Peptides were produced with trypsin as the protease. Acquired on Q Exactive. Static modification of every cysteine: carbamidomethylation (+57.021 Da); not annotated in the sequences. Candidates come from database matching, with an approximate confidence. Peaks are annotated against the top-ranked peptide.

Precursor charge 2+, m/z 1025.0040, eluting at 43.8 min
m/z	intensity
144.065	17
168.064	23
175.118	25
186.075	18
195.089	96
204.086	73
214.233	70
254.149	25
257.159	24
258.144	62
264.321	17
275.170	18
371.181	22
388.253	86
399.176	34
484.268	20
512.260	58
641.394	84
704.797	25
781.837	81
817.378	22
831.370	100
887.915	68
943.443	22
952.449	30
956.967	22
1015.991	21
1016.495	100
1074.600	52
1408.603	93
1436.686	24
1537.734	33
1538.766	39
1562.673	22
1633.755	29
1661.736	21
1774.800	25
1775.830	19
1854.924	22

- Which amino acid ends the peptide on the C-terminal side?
  Lysine, i.e. K.

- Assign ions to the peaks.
  275.170: y2 +QK
388.253: y3 +L
641.394: y6 +PGV
1074.600: y9 +RYN
1436.686: y12 +CSD
1537.734: y13 +T
1854.924: y16 +GFL
195.089: b2 +HG
399.176: b4 +GF
512.260: b5 +L
1408.603: b12
704.797: b12(2+)
1562.673: b14 +PG
781.837: b14(2+)
1661.736: b15 +V
831.370: b15(2+)
887.915: b16(2+) +L
257.159: y2-18
258.144: y2-17
943.443: b17-17(2+)
371.181: a4
1633.755: a15
1015.991: precursor-18(2+)
1016.495: precursor-17(2+)
254.149: internal-PGV

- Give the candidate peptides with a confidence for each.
  1. HGGFLTCSDRYNPGVLQK [99%]

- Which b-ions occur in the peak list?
  b2, b4, b5, b12, b14, b15 and b16.

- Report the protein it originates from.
  alpha-L-fucosidase (DPMN_005268, A0A9D4MPY1), residues 246 to 263.

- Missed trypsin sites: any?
  After R10; 1 in total.

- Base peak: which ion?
  m/z 1016.495 is due to precursor-17(2+), that is, the whole peptide after loss of ammonia.